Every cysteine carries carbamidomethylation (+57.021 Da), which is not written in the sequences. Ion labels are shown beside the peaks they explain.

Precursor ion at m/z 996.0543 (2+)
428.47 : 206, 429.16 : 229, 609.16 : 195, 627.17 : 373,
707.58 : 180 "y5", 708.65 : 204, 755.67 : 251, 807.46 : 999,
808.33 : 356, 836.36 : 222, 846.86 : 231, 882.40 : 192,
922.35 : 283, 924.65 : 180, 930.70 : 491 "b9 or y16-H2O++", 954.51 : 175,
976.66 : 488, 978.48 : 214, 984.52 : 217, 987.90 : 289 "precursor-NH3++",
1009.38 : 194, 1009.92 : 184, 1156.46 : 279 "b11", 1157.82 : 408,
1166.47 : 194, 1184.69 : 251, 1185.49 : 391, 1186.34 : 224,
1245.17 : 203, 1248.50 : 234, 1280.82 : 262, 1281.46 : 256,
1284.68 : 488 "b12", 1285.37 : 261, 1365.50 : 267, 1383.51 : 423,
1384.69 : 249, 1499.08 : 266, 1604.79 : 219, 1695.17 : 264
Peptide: IAVEVAYALPEKQYLQR
How sure: 40%
Close rivals: WLPLPGGLRGHEYLARR 5%
Measured neutral mass: 1990.094 Da

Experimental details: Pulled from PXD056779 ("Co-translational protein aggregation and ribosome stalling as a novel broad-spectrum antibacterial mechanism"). Biological source: Escherichia coli. The sample: material: cells. Digestion of the proteins employed trypsin. The mass spectrometer used for acquisition was LTQ Orbitrap Elite. Fragment m/z values are accurate only to about 0.5.